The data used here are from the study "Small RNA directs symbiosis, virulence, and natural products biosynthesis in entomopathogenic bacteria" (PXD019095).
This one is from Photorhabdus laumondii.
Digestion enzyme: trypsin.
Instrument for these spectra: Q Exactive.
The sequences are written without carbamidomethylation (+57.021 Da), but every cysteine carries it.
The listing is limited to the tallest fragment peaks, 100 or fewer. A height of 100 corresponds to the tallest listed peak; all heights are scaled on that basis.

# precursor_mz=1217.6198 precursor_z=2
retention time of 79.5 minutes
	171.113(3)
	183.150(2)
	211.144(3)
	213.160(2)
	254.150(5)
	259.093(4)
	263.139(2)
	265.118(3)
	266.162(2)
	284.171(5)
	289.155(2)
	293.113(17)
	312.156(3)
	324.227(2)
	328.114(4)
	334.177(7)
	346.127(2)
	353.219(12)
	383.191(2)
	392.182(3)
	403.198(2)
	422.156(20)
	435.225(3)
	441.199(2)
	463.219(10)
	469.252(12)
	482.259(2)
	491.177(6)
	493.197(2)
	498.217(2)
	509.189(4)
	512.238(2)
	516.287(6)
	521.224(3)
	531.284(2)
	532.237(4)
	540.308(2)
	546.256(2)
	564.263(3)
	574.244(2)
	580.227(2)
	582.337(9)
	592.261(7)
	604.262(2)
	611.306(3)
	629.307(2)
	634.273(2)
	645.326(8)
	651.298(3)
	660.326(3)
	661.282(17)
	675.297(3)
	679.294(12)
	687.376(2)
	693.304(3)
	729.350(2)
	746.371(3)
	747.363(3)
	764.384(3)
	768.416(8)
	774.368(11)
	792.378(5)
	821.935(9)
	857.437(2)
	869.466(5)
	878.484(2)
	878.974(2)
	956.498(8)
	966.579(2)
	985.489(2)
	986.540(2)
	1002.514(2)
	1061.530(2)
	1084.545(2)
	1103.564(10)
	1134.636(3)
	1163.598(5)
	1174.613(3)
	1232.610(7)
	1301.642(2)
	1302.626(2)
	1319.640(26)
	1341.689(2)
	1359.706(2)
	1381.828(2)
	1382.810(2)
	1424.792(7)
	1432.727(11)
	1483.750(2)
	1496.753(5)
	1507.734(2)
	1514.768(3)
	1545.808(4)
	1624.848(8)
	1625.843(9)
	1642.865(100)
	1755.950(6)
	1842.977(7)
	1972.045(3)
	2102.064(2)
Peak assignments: y2 284.171; y4 469.252; y5 582.337; y6 768.416; y7 869.466; y8 956.498; y9 1103.564; y10 1232.610; y11 1319.640; y11^2 660.326; y12 1432.727; y13 1545.808; y14 1642.865; y14^2 821.935; y15 1755.950; y15^2 878.484; y16 1842.977; b2 171.113; b3 334.177; b4 463.219; b5 592.261; b6 679.294; b7 792.378; b9 1002.514; y2-H2O 266.162; y14-H2O 1624.848; y14-NH3 1625.843; b6-H2O 661.282; b7-H2O 774.368; a4 435.225; a5 564.263; a6 651.298; a7 764.384; int(LP-CO) 183.150; int(LP) 211.144; int(EE) 259.093; int(VY) 263.139; int(YE-CO) 265.118; int(YE) 293.113; int(LPL) 324.227; int(EES-H2O) 328.114; int(EES) 346.127; int(VYE) 392.182; int(YEE) 422.156; int(YEES) 509.189; int(VYEE) 521.224; int(PLLSE) 540.308; int(PLLSEF) 687.376; y15^2 iso1 878.974
Top candidate: AVYEESLPLLSEFSTWLGQHK [secure]
PTMs: none | Formula: C113H168N26O34 | Calculated mass: 2433.2216 Da | Matched intensity: 73% | Backbone bonds with an ion: 17 of 20 | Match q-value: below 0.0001 | Protein: oligopeptidase A (prlC, A0A6L9JNL0) | Protein positions: 84-104 | Precursor neutral mass: 2433.225 Da